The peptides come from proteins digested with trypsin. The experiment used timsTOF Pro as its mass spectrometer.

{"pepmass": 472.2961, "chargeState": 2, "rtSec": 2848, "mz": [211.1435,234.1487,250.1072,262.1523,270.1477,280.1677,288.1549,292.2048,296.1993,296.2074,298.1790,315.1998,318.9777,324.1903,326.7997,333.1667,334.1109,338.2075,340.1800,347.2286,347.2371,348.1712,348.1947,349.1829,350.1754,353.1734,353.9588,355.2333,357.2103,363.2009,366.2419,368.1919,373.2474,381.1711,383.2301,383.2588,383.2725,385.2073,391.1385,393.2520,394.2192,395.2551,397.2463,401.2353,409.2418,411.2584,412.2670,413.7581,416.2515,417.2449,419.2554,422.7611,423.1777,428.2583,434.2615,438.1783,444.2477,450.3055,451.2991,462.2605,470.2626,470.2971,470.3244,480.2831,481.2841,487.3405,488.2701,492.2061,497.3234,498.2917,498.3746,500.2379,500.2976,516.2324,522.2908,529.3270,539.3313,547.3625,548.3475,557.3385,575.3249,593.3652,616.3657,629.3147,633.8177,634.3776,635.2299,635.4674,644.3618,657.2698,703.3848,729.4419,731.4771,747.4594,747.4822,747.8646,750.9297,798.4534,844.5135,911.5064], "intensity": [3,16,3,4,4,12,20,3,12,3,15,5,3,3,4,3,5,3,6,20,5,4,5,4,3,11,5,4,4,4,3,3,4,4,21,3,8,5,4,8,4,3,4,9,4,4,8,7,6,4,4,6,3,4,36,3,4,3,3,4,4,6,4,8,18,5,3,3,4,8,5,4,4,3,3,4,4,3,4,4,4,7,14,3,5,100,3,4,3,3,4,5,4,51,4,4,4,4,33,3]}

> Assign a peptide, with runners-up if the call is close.
VPLSISISK (0.99)

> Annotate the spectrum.
211.1435 is int. PL, 234.1487 is y2, 270.1477 is int. SIS-H2O, 280.1677 is int. PLS-H2O, 288.1549 is int. SIS, 292.2048 is b3-H2O, 298.1790 is int. PLS, 347.2286 is y3, 397.2463 is b4, 411.2584 is int. PLSI, 413.7581 is y8-H2O²⁺, 416.2515 is y4-H2O, 422.7611 is y8²⁺, 434.2615 is y4, 498.2917 is int. PLSIS, 616.3657 is y6-H2O, 634.3776 is y6, 747.4594 is y7, 844.5135 is y8